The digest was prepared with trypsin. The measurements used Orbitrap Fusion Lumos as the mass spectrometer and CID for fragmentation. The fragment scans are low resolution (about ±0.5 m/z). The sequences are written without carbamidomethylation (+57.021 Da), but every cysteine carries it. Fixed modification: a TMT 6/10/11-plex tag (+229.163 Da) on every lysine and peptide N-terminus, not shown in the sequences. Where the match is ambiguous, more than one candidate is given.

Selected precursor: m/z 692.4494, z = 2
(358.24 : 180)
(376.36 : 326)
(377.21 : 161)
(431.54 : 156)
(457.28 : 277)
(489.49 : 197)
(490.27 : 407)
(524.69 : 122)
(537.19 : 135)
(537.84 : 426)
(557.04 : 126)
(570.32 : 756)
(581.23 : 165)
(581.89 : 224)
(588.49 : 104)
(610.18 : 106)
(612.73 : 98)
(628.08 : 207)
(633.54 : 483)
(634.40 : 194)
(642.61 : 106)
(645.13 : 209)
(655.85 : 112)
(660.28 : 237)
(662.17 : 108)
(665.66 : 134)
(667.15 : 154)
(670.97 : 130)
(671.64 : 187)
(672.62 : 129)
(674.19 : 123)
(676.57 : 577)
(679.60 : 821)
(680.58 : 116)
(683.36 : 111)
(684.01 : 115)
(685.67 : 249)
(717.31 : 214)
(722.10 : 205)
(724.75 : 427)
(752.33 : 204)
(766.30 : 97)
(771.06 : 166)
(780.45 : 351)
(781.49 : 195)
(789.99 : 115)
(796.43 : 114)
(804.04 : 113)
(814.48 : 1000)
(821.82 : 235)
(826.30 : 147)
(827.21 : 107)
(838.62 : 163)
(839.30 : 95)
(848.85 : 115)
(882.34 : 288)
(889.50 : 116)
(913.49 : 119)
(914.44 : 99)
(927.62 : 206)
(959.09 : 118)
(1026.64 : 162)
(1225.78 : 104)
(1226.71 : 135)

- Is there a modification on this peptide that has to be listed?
  No, none.

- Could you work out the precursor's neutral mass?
  1382.884 Da, which is the difference m/z − 1.00728 multiplied by 2.

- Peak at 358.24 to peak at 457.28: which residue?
  For a gap of 99.04, the match is valine (V), with residue mass 99.07.

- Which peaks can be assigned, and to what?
  - y1 +K, 376.36
- y2 +I, 489.49
- y3 +V, 588.49
- y4 +E, 717.31
- y5 +P, 814.48
- y6 +I, 927.62
- y7 +V, 1026.64
- b1 +Q, 358.24
- b2 +V, 457.28
- b3 +I, 570.32
- b5 +PE, 796.43
- precursor-H2O 2+, 683.36

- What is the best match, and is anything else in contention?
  {"QVIPEVIK": 0.99}

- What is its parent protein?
  Eukaryotic translation initiation factor 3 subunit L (Eif3l, A0A8I5ZLD0), residues 103 to 110.

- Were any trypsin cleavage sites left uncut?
  It has none.

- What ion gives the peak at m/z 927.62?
  The peak at m/z 927.62 is assigned to y6, which represents the last 6 residues (IPEVIK), charge 1+.

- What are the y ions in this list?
  y1, y2, y3, y4, y5, y6 and y7.